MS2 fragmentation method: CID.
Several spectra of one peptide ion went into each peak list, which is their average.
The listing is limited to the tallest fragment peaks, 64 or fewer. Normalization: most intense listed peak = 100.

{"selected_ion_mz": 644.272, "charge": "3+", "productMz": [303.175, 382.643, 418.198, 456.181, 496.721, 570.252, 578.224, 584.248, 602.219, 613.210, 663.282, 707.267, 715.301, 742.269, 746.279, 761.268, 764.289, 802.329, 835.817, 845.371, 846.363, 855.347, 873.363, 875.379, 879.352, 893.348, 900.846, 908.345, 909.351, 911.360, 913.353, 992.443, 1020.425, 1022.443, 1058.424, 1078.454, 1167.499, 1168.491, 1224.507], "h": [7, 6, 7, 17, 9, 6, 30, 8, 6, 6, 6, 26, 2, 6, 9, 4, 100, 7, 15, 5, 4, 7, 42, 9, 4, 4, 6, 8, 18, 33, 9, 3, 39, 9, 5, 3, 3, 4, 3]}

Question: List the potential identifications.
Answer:
1. IFSDHDSAFFGEC(cam)DQR, probability 99%

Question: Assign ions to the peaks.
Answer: {"303.175": "y(2)", "382.643": "y(6)^2", "418.198": "y(3)", "456.181": "y(7)^2", "578.224": "y(4)", "584.248": "b(10)^2", "707.267": "y(5)", "715.301": "b(6)", "746.279": "y(6)-H2O", "764.289": "y(6)", "802.329": "b(7)", "835.817": "y(14)^2", "845.371": "a(8)", "846.363": "a(8) M+1", "855.347": "b(8)-H2O", "873.363": "b(8)", "893.348": "y(7)-H2O", "900.846": "y(15)-NH3^2", "909.351": "y(15)^2", "911.360": "y(7)", "992.443": "a(9)", "1020.425": "b(9)", "1058.424": "y(8)", "1167.499": "b(10)", "1168.491": "b(10) M+1", "1224.507": "b(11)"}

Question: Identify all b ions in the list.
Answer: b6, b7, b8, b9, b10 and b11.